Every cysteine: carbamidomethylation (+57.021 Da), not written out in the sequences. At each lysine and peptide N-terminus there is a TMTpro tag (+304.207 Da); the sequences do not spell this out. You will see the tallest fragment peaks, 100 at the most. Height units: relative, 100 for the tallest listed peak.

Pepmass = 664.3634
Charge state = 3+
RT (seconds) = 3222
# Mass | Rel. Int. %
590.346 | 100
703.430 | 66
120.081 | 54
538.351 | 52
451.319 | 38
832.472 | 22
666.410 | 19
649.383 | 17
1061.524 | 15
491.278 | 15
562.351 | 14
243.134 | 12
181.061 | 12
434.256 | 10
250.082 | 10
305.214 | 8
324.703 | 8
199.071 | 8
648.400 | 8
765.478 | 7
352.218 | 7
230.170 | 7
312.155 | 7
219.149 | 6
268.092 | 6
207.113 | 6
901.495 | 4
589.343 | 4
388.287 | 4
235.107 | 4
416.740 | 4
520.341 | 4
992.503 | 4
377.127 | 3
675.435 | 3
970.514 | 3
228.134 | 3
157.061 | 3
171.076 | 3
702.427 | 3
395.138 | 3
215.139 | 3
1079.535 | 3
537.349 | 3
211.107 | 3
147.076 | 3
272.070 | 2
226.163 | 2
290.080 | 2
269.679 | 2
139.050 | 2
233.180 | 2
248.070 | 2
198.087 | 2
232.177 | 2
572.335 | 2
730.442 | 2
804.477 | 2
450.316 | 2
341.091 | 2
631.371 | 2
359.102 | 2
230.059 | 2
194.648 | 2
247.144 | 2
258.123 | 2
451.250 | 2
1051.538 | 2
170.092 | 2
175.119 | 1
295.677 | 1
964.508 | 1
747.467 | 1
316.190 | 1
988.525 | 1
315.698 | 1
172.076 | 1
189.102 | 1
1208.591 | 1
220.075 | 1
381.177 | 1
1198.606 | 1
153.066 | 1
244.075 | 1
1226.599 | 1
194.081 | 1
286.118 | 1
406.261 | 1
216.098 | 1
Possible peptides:
1. EGVIECSFVQSK | 0.99
Formula: C75[13C]14H145N17[15N]4O27S
Calculated monoisotopic mass: 1990.0691 Da
Explained intensity: 80%
Ions assigned: 120.081 (immonium F); 198.087 (internal-QS-18); 207.113 (internal-SF-28); 215.139 (internal-IE-28); 216.098 (internal-QS); 219.149 (internal-FV-28); 220.075 (internal-CS-28); 226.163 (y1^2+); 228.134 (internal-VQ); 230.059 (internal-CS-18); 235.107 (internal-SF); 243.134 (internal-IE); 247.144 (internal-FV); 248.070 (internal-CS); 269.679 (y2^2+); 272.070 (internal-EC-18); 290.080 (internal-EC); 305.214 (intact tag); 324.703 (y3-18^2+); 377.127 (internal-CSF-18); 395.138 (internal-CSF); 406.261 (a1); 434.256 (b1); 451.319 (y1); 491.278 (b2); 520.341 (y2-18); 538.351 (y2); 562.351 (a3); 572.335 (b3-18); 590.346 (b3); 648.400 (y3-18); 649.383 (y3-17); 666.410 (y3); 675.435 (a4); 703.430 (b4); 747.467 (y4-18); 765.478 (y4); 804.477 (a5); 832.472 (b5); 964.508 (a6); 992.503 (b6); 1051.538 (a7); 1061.524 (b7-18); 1079.535 (b7); 1198.606 (a8); 1208.591 (b8-18); 1226.599 (b8)

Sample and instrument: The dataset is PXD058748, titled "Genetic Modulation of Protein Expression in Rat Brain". Taxonomy: Rattus norvegicus. Sample conditions: material: whole brain. The sample was digested using trypsin. Mass spectrometer Orbitrap Fusion, fragmentation HCD.